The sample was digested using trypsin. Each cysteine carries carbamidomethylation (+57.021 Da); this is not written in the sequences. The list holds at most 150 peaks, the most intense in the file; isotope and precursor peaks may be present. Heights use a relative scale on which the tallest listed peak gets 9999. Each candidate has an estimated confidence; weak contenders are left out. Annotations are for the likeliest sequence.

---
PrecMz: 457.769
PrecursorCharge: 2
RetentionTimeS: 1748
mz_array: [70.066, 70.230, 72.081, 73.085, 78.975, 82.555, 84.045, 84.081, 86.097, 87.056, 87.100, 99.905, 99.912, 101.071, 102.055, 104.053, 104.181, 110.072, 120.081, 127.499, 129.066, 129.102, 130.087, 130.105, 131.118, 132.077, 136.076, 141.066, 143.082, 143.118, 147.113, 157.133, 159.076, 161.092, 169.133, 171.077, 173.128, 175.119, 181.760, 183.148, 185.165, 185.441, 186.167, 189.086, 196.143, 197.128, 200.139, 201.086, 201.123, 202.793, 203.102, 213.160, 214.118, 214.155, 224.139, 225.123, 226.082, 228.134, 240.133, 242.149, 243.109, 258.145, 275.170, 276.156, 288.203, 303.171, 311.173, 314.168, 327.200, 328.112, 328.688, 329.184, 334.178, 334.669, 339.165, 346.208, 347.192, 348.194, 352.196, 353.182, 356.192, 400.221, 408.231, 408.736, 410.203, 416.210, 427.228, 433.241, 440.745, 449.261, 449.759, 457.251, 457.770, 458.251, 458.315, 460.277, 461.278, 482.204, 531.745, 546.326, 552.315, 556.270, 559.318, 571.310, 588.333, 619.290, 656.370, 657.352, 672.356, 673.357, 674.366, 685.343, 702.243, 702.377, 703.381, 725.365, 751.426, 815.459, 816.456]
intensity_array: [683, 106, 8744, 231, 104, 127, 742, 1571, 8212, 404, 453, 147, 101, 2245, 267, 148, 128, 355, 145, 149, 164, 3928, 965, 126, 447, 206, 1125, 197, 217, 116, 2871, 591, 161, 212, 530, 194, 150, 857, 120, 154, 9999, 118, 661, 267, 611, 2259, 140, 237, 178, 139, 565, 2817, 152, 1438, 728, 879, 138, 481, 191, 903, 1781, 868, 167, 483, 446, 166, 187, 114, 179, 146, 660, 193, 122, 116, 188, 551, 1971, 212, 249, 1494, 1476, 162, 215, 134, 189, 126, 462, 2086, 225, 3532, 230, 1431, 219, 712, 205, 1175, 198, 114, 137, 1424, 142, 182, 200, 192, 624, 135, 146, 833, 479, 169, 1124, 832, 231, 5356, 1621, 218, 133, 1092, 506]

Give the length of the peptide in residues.
Number of residues: 8.

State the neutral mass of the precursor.
Using (m/z − 1.00728) × 2, the mass is 913.523 Da.

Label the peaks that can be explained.
147.11: y1 +K; 276.16: y2 +E; 347.19: y3 +A; 460.28: y4 +I; 588.33: y5 +Q; 702.38: y6 +N; 815.46: y7 +L; 408.23: y7^2; 213.16: b2 +VL; 327.20: b3 +N; 129.10: y1-18; 130.09: y1-17; 258.15: y2-18; 329.18: y3-18; 571.31: y5-17; 685.34: y6-17; 185.17: a2; 449.26: p-17^2; 457.77: p^2; 200.14: int(LN-28); 201.09: int(AE); 214.16: int(QI-28); 228.13: int(LN); 242.15: int(QI); 243.11: int(NQ); 314.17: int(IAE); 356.19: int(LNQ); 427.23: int(NQIA); 72.08: imm V; 84.05: imm E-18; 84.08: imm K-17; 86.10: imm L/I; 87.06: imm N; 101.07: imm Q; 102.06: imm E; 73.09: imm V 13C; 87.10: imm L/I 13C; 130.11: y1-18 13C; 186.17: a2 13C; 348.19: y3 13C; 408.74: y7^2 13C; 449.76: p-17^2 13C; 461.28: y4 13C; 703.38: y6 13C; 816.46: y7 13C

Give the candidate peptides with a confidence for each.
VLNQIAEK - 99%

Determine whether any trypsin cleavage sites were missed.
None present.

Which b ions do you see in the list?
b2 and b3.

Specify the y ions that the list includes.
y1, y2, y3, y4, y5, y6 and y7.

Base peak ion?
m/z 185.165 is labelled a2, which refers to the first 2 residues (VL), charge 1+, minus CO.